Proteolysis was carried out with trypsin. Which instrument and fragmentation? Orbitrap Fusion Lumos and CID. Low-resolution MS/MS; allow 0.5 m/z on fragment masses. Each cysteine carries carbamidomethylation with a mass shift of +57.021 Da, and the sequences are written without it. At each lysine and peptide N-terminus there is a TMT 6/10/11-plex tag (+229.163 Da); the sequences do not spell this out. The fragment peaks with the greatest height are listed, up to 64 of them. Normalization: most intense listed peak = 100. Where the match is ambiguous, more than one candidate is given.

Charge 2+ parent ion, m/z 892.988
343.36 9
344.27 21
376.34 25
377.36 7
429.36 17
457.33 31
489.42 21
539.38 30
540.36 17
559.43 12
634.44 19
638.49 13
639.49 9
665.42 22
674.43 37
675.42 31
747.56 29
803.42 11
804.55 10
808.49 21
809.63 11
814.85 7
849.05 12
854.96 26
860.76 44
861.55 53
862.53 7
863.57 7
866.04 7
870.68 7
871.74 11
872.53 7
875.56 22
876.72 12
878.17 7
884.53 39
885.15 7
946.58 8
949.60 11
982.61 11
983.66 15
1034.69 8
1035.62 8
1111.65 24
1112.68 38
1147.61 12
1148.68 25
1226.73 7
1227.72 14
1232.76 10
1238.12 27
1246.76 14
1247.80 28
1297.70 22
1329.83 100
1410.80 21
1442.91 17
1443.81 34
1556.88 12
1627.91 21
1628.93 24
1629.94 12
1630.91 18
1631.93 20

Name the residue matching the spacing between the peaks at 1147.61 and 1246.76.
The step is 99.15; valine (V) has residue mass 99.07 and matches it.

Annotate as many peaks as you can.
376.34,y1 +K
539.38,y2 +Y
638.49,y3 +V
808.49,y5 +GL
982.61,y7 +SS
1111.65,y8 +E
1226.73,y9 +D
343.36,b1 +I
559.43,b3 +SE
674.43,b4 +D
803.42,b5 +E
1147.61,b9
1246.76,b10 +V
377.36,y1 isotope
809.63,y5 isotope

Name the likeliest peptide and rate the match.
ISEDESSGLVYK (confidence 99%)

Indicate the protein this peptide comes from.
Bridge-like lipid transfer protein family member 3B (BLTP3B, A0JNW5), residues 975 to 986.

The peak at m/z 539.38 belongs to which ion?
m/z 539.38 is y2: the last 2 residues (YK), charge 1+.

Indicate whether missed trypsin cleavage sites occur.
No missed cleavages.